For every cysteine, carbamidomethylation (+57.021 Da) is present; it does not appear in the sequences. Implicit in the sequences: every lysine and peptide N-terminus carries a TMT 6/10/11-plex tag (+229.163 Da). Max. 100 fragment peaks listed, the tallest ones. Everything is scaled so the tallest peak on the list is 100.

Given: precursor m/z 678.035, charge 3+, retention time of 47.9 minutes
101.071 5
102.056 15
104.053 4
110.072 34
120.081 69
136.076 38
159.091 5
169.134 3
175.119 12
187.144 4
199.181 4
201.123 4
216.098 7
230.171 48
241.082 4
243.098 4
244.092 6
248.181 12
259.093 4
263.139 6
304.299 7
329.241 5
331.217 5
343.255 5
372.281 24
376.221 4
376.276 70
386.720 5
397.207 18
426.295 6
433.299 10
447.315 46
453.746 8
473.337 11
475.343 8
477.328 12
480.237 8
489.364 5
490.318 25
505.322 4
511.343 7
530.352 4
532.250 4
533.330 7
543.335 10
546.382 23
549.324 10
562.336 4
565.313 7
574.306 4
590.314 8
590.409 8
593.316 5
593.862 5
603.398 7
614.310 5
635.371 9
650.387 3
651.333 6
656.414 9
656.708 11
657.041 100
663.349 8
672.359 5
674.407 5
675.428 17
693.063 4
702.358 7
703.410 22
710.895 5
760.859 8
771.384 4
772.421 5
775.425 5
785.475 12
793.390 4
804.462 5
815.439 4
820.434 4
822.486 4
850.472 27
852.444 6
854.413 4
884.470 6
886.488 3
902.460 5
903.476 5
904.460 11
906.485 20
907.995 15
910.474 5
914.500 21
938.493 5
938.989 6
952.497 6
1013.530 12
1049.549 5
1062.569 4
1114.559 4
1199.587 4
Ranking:
  LCSLFYTNEEVAK (confidence 99%)
PTMs: only the fixed ones | Theoretical neutral mass: 2031.0753 Da | Explained intensity: 37% | Cleavages seen: 11 of 12 | Organism: Rattus norvegicus | Precursor neutral mass: 2031.083 Da | Residues whose order the peaks leave open: C2-S3
Matched peaks:
102.056  E immonium
120.081  F immonium
136.076  Y immonium
230.171  intact tag
343.255  b1
376.276  y1
447.315  y2
546.382  y3
590.314  b3
672.359  parent-NH3(3+)
675.428  y4
703.410  b4
804.462  y5
850.472  b5
1013.530  b6
1114.559  b7

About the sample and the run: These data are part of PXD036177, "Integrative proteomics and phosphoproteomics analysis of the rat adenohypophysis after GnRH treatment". The sample analysed here came from Rattus norvegicus. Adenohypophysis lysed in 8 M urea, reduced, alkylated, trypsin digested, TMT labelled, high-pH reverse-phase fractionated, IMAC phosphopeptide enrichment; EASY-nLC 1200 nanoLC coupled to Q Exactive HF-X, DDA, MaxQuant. Conditions of this sample: material: adenohypophysis; multiplexed conditions: negative control and GnRH (gonadorelin) treated. Peptides were generated by digestion with trypsin. Method used for fragmentation: HCD.